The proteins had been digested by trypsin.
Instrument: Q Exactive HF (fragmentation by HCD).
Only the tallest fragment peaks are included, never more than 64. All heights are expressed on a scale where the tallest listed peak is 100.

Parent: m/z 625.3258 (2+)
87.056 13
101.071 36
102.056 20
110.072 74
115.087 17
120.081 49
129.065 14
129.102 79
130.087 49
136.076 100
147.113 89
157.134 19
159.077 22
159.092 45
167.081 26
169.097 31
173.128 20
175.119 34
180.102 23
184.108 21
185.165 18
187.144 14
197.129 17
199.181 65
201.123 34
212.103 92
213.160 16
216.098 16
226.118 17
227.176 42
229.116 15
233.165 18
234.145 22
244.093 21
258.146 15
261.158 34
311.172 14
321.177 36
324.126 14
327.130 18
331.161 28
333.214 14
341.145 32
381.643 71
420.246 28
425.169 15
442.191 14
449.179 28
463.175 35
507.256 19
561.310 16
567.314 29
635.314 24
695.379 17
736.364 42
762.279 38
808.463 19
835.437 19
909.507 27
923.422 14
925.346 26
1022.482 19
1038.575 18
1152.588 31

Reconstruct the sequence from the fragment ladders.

Precursor: m/z 625.3258; charge: 2+; neutral mass: 1248.637 Da.

From a start of water plus a proton (19.018), the y ions read from the C-terminal end:
y1 147.113: +128.095 = K
y3 333.214: +186.101 = a gap that could be S + V
y4 420.246: +87.032 = S
y5 567.314: +147.068 = F
y6 695.379: +128.065 = Q
y7 808.463: +113.084 = L/I
y8 909.507: +101.044 = T
y10 1152.588: +243.081 = a gap that could be D + Q, or E + N, or G + W
From the last y ion to the whole peptide (MH+): 97.06 = P

The b series is read from the N-terminus and starts from a proton (1.007):
b2 212.103: +211.096 = a gap that could be N + P
b3 341.145: +129.042 = E
b4 442.191: +101.046 = T

From b 212.103, y 1152.588 and the neutral mass: 114.04 = N

These steps get as far as PNETLQFS[gap 186.101]K, leaving the gaps open. L stands for leucine or isoleucine, which have the same mass.

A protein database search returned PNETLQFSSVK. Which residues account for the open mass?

SV accounts for the 186.101 gap (calc. 186.100).
Calculated mass 1248.635 Da; observed 1248.637 Da.

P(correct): 0.99
Marked peaks: 87.06 (immonium N), 101.07 (immonium Q), 102.06 (immonium E), 120.08 (immonium F), 129.10 (y1-H2O+), 130.09 (y1-NH3+), 147.11 (y1+), 184.11 (a2+), 212.10 (b2+), 333.21 (y3+), 341.15 (b3+), 420.25 (y4+), 425.17 (b4-NH3+), 442.19 (b4+), 567.31 (y5+), 695.38 (y6+), 808.46 (y7+), 909.51 (y8+), 1152.59 (y10+)